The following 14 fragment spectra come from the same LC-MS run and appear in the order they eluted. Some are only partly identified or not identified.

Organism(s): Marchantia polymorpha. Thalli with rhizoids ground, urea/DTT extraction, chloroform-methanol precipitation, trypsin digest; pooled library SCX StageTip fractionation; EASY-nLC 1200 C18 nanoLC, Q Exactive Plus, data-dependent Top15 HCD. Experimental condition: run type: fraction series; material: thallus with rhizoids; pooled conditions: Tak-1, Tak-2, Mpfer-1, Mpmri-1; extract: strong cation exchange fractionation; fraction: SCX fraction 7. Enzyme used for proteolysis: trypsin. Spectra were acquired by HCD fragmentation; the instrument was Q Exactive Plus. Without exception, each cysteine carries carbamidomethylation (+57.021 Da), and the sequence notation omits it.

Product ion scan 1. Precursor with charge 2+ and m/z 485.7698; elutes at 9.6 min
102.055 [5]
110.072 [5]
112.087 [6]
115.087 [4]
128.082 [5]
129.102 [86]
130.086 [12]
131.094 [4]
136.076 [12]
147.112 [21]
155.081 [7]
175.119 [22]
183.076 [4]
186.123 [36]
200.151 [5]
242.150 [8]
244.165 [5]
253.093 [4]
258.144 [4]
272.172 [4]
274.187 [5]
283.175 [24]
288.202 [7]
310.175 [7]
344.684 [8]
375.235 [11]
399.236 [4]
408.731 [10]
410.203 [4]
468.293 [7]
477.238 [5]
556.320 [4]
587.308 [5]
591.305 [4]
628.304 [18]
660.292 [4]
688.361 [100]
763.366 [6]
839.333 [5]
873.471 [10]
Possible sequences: none found

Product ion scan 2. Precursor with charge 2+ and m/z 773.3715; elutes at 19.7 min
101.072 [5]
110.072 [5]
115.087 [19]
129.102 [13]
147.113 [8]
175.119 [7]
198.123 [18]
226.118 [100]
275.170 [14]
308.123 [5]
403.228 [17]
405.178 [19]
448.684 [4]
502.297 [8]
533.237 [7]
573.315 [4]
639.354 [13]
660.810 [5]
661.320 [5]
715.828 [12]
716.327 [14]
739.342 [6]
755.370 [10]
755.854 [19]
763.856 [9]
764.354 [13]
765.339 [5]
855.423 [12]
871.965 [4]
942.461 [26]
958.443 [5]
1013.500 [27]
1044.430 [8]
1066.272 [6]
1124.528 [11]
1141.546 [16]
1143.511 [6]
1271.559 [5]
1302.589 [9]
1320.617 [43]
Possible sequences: no confident match

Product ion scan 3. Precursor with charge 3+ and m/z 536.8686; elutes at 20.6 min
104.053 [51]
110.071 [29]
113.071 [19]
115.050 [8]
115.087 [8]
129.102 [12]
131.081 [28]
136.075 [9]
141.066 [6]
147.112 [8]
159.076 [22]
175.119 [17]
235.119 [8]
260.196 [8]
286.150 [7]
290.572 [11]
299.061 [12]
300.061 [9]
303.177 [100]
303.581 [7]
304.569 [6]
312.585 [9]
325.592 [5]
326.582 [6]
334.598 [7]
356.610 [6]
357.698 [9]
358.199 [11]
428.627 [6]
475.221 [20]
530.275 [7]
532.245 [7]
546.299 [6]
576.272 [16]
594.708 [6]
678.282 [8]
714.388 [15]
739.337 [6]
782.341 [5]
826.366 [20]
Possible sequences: unassigned

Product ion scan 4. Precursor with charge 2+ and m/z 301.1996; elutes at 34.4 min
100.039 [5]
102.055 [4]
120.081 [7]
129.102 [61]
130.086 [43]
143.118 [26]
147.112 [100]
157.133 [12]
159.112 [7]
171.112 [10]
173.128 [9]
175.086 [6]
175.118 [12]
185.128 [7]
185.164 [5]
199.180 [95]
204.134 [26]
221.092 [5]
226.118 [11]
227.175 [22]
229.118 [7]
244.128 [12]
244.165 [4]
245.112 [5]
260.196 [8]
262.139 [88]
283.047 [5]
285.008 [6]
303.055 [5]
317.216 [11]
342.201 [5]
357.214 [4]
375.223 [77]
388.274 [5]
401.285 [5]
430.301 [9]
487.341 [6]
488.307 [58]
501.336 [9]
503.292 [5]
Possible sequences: no peptide assigned

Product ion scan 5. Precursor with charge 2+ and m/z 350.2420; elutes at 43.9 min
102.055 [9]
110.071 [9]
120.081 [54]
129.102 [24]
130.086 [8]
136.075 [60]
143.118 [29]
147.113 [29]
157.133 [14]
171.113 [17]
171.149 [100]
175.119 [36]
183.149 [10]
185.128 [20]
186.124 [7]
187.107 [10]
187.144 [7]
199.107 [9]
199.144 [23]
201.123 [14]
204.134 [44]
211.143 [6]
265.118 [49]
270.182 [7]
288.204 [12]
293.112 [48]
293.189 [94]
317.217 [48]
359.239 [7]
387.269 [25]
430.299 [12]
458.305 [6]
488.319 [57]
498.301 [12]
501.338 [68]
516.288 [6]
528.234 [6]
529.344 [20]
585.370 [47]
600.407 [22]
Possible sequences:
  VVAILGK, probability 95%
Peak annotations: 147.113 y1; 204.134 y2; 317.217 y3; 430.299 y4; 501.338 y5; 600.407 y6; 199.144 b2; 270.182 b3; 129.102 y1-H2O; 130.086 y1-NH3; 186.124 y2-H2O; 187.107 y2-NH3; 171.149 a2

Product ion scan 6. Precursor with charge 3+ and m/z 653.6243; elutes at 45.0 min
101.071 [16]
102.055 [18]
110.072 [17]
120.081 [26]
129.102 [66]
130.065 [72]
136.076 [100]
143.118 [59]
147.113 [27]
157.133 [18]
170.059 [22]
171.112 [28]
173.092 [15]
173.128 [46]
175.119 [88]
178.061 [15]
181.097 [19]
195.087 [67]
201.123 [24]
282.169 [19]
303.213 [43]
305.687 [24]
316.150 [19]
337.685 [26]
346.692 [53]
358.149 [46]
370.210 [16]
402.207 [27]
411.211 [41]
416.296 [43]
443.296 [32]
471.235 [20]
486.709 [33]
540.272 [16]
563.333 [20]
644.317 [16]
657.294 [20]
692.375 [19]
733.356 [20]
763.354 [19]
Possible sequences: not identified

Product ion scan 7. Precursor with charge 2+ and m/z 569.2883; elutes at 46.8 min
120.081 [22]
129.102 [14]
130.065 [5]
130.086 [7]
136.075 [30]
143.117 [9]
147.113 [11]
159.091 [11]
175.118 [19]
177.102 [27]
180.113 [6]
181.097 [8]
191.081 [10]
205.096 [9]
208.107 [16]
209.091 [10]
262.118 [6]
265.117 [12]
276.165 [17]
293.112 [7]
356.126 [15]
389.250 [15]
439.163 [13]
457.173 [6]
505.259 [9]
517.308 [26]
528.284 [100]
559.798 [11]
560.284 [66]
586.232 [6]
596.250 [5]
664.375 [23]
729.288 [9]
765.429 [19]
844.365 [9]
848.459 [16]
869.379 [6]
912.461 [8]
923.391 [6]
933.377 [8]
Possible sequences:
  QPM(+15.99)TFQITR, probability 99%
Peak annotations: 175.118 y1; 276.165 y2; 389.250 y3; 517.308 y4; 664.375 y5; 765.429 y6; 912.461 y7; 505.259 y8^2; 848.459 y7-CH4SO; 208.107 b2-H2O; 209.091 b2-NH3; 356.126 b3-NH3; 457.173 b4-NH3; 560.284 precursor-H2O^2; 120.081 imm(F)

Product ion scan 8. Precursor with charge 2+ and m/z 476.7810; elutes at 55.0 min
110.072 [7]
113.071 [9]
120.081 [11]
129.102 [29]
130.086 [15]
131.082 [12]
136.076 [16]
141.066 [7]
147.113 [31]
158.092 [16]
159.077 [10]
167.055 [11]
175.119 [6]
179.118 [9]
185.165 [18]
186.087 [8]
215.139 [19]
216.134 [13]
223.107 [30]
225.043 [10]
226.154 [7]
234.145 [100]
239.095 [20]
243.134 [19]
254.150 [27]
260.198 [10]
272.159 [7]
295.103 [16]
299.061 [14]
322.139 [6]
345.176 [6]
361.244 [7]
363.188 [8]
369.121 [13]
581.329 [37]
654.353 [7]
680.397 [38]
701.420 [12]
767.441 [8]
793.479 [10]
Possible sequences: no reliable match

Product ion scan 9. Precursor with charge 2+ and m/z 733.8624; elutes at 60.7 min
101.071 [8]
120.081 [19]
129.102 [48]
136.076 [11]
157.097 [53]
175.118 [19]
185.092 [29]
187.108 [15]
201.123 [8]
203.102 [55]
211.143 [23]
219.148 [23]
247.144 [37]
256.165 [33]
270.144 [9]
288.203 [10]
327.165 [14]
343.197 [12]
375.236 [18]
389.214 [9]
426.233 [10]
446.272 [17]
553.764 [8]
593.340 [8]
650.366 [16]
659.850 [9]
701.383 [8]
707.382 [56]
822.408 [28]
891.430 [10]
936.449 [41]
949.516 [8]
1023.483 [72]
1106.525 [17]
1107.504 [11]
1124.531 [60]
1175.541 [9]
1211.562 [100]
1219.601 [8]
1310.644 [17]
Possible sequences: unassigned

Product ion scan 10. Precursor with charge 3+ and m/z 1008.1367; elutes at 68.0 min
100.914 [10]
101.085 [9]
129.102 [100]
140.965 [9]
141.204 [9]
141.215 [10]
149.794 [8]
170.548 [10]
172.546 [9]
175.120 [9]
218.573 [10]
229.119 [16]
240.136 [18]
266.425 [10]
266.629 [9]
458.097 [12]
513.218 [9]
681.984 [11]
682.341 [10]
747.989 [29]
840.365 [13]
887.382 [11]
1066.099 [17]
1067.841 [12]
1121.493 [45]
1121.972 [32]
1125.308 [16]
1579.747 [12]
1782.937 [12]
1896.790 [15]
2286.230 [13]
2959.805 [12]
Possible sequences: unidentified

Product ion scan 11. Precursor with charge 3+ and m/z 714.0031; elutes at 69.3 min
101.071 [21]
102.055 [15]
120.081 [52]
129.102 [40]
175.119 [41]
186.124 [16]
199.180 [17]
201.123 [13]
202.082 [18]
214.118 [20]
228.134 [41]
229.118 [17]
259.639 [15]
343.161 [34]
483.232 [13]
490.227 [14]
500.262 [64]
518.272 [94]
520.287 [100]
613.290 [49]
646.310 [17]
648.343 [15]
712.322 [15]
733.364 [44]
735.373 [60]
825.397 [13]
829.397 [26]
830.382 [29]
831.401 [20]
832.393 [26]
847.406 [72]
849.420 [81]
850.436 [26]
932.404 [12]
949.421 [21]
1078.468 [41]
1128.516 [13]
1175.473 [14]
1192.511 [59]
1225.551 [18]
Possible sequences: none found

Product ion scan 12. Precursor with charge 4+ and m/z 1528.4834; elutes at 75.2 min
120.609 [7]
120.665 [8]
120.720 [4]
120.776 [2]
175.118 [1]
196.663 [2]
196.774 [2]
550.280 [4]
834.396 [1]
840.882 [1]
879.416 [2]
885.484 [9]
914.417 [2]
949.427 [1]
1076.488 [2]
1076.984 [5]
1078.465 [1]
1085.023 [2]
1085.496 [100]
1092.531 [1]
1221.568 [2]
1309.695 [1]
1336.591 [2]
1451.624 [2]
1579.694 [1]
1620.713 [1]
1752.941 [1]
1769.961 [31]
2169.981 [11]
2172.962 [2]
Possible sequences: not identified

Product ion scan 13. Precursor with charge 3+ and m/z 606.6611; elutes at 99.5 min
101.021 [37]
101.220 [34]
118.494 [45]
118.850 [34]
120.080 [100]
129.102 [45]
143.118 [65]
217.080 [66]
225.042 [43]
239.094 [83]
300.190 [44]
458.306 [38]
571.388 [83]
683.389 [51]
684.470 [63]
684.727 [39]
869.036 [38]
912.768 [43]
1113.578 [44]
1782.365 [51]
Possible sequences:
  SEEVADTAM(+15.99)ALILGLLR, probability 90%
Peak annotations: 458.306 y4; 571.388 y5; 684.470 y6; 217.080 b2

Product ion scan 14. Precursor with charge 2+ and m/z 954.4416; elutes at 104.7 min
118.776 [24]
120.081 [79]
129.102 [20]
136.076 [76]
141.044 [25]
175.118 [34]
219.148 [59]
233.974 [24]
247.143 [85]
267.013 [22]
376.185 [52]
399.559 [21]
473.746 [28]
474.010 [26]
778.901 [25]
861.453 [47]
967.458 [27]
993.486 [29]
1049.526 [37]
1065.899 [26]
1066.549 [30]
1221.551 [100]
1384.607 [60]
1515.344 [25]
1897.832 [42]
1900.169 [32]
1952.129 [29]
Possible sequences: unidentified